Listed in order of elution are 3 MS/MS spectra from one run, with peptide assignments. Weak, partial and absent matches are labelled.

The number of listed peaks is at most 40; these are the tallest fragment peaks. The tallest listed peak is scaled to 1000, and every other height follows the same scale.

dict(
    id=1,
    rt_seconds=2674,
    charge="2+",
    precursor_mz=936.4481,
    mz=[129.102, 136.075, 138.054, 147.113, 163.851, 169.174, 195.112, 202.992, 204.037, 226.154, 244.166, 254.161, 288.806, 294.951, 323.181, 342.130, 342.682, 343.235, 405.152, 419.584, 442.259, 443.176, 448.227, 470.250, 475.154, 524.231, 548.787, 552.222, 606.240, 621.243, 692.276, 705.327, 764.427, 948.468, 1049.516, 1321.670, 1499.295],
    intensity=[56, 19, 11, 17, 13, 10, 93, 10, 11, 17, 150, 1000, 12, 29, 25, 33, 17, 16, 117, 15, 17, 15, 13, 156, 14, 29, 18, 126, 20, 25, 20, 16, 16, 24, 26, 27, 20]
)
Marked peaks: none
Top candidate: no reliable match

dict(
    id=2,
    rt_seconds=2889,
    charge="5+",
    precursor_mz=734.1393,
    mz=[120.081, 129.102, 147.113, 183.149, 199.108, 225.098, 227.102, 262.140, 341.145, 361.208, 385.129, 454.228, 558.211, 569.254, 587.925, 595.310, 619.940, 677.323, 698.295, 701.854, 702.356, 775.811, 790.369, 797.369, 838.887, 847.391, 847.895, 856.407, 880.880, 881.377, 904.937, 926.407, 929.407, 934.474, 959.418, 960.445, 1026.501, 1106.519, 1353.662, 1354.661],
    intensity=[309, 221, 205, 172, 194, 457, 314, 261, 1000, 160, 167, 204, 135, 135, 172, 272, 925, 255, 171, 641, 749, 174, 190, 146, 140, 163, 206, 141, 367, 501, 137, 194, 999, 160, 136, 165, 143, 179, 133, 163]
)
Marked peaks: none
Top candidate: none found

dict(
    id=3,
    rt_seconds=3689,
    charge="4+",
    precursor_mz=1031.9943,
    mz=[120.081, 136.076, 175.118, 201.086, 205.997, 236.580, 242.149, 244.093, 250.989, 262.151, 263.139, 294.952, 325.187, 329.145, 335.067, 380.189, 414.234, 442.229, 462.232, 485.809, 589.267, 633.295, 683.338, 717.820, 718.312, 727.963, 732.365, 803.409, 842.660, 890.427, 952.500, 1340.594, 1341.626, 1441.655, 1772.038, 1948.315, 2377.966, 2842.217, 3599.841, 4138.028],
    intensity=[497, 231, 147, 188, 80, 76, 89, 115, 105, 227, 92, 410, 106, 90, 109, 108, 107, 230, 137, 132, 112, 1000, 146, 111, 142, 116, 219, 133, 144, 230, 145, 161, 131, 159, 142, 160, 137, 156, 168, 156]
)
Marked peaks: none
Top candidate: unidentified

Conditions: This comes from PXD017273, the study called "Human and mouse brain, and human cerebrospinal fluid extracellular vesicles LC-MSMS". Species listed for the study: Homo sapiens and Mus musculus. Conditions of this sample: material: cerebrospinal fluid extracellular vesicles; extract: phosphatidylserine affinity capture (MagCapture), in-gel digestion. Enzyme: trypsin. Spectra were acquired by HCD fragmentation; the instrument was Q Exactive HF.